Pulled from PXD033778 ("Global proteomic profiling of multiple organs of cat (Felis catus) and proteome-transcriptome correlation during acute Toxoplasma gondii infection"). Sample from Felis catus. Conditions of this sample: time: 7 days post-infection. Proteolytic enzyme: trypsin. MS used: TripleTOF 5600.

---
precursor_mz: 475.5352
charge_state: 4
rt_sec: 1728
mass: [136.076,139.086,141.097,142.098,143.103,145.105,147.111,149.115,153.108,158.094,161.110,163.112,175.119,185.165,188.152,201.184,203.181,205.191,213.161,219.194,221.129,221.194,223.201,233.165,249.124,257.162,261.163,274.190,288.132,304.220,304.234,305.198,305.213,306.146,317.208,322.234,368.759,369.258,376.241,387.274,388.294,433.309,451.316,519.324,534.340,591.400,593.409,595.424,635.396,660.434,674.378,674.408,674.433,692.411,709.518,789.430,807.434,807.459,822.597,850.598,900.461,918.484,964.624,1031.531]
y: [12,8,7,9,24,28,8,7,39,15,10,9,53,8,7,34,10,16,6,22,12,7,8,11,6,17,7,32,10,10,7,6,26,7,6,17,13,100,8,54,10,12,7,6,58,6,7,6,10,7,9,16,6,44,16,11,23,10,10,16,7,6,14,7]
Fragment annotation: 158.094 [y(1)-NH3], 175.119 [y(1)], 185.165 [int. LV-CO], 213.161 [int. LV], 221.129 [int. TF-CO], 249.124 [int. TF], 257.162 [y(2)-NH3], 274.190 [y(2)], 288.132 [int. GTF-H2O], 305.213 [intact tag], 306.146 [int. GTF], 369.258 [b(1) 2+], 387.274 [y(3)], 534.340 [y(4)], 635.396 [y(5)], 674.408 [y(6)-H2O], 692.411 [y(6)], 709.518 [a(1)], 789.430 [y(7)-H2O], 807.434 [y(7)], 822.597 [a(2)], 850.598 [b(2)], 918.484 [y(8)-NH3], 964.624 [b(3)], 1031.531 [y(9)-H2O]
Leading candidate: (itraq8)-K(itraq8)INQDGTFLVR - 99%
PTMs: an iTRAQ 8-plex tag on the N-terminus and an iTRAQ 8-plex tag on K1 | Error: -4.3 ppm | Share of listed intensity explained: 57% | Cleavages seen: 10 of 10 | Protein: Lymphocyte cytosolic protein 2 (LCP2, A0ABI7YH35) | Taxon: Felis catus | Neutral mass: 1898.112 Da | Residues the ladder does not order: none